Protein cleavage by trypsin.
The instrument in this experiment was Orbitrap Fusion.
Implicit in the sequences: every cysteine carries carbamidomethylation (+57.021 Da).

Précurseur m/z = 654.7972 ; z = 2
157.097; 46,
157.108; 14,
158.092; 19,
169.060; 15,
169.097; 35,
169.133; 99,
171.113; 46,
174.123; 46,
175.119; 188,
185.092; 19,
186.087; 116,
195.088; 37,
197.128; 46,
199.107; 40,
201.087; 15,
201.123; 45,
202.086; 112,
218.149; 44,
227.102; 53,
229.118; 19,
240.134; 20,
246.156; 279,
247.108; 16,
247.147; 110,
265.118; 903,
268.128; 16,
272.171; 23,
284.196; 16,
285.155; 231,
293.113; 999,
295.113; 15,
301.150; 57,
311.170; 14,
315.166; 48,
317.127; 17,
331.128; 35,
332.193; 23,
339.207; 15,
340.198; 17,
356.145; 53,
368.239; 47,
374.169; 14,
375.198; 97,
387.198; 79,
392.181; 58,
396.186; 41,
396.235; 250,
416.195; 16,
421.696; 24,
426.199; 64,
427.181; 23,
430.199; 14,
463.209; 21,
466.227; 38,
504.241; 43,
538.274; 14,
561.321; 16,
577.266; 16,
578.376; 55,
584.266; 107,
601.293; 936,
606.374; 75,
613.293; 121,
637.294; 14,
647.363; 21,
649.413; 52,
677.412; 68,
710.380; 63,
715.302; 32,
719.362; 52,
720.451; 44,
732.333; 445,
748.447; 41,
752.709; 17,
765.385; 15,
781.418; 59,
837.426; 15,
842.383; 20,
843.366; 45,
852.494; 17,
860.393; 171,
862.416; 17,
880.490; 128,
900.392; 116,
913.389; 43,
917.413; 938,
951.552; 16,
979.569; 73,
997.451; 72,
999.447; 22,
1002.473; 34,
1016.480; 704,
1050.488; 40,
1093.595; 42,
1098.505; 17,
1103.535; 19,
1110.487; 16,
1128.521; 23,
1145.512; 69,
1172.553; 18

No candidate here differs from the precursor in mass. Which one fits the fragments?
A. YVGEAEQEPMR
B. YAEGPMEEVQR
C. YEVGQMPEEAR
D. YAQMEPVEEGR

Answer C: YEVGQMPEEAR. For the b and y ions, the match counts are 3 for A, 3 for B, 13 for C and 2 for D.

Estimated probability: 0.99
Annotation: y1 175.12 | y2 246.16 | y3 375.20 | y4 504.24 | y5 601.29 | y5++ 301.15 | y6 732.33 | y7 860.39 | y8 917.41 | y9 1016.48 | b2 293.11 | b3 392.18 | b5 577.27 | y1-H2O 157.11 | y1-NH3 158.09 | y5-NH3 584.27 | y6-NH3 715.30 | y7-H2O 842.38 | y7-NH3 843.37 | y7-H2O++ 421.70 | y8-NH3 900.39 | y9-NH3 999.45 | b3-H2O 374.17 | a2 265.12 | int VG 157.10 | int GQ 186.09 | int PE-CO 199.11 | int EA 201.09 | int EV-CO 201.12 | int PE 227.10 | int EV 229.12 | int VGQ 285.16 | int GQM 317.13 | int PEE 356.15 | int VGQM 416.20 | int PEEA 427.18